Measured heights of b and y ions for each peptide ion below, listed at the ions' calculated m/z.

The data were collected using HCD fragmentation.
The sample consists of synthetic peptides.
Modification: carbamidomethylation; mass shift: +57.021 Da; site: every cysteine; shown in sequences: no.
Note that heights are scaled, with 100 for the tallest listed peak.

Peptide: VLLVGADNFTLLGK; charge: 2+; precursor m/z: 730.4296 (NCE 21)
  147.11/2.0 [y1]
  204.13/22.0 [y2]
  213.16/48.0 [b2]
  317.22/9.0 [y3]
  326.24/61.0 [b3]
  425.31/28.0 [b4]
  430.30/4.0 [y4]
  482.33/6.0 [b5]
  518.28/1.0 [y10 2+]
  531.35/4.0 [y5]
  553.37/6.0 [b6]
  567.81/16.0 [y11 2+]
  624.35/60.0 [y12 2+]
  668.40/2.0 [b7]
  678.42/2.0 [y6]
  680.90/7.0 [y13 2+]
  792.46/4.0 [y7]
  907.49/13.0 [y8]
  929.51/2.0 [b9]
  978.53/15.0 [y9]
  1030.56/2.0 [b10]
  1035.55/100.0 [y10]
  1134.62/43.0 [y11]
  1143.64/5.0 [b11]
  1247.70/18.0 [y12]
  1256.72/7.0 [b12]

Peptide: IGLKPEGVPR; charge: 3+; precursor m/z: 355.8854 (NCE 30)
  171.11/4.0 [b2]
  175.12/6.0 [y1]
  272.17/11.0 [y2]
  327.68/11.0 [y6 2+]
  391.73/13.0 [y7 2+]
  428.26/15.0 [y4]
  476.78/7.0 [y9 2+]
  557.30/7.0 [y5]
  654.36/100.0 [y6]
  695.41/1.0 [b7]
  782.45/4.0 [y7]

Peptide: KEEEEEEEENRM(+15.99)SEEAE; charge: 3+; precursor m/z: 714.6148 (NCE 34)
  148.06/100.0 [y1]
  219.10/49.0 [y2]
  258.14/4.0 [b2]
  348.14/2.0 [y3]
  387.19/7.0 [b3]
  516.23/6.0 [b4]
  645.27/8.0 [b5]
  716.30/7.0 [b11 2+]
  774.32/9.0 [b6]
  789.81/6.0 [b12 2+]
  833.33/6.0 [b13 2+]
  867.35/1.0 [y7]
  897.85/16.0 [b14 2+]
  903.36/8.0 [b7]
  962.37/21.0 [b15 2+]
  981.39/1.0 [y8]
  997.89/5.0 [b16 2+]
  1032.40/4.0 [b8]
  1161.44/1.0 [b9]

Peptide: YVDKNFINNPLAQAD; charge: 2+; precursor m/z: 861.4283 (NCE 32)
  134.04/69.0 [y1]
  205.08/24.0 [y2]
  263.14/50.0 [b2]
  333.14/47.0 [y3]
  378.17/20.0 [b3]
  404.18/23.0 [y4]
  497.75/13.0 [b8 2+]
  506.26/19.0 [b4]
  554.77/74.0 [b9 2+]
  603.30/49.0 [b10 2+]
  614.31/85.0 [y6]
  620.30/33.0 [b5]
  659.84/7.0 [b11 2+]
  767.37/46.0 [b6]
  880.46/51.0 [b7]
  994.50/34.0 [b8]
  1108.54/100.0 [b9]
  1318.68/17.0 [b11]
  1344.69/6.0 [y12]
  1389.72/12.0 [b12]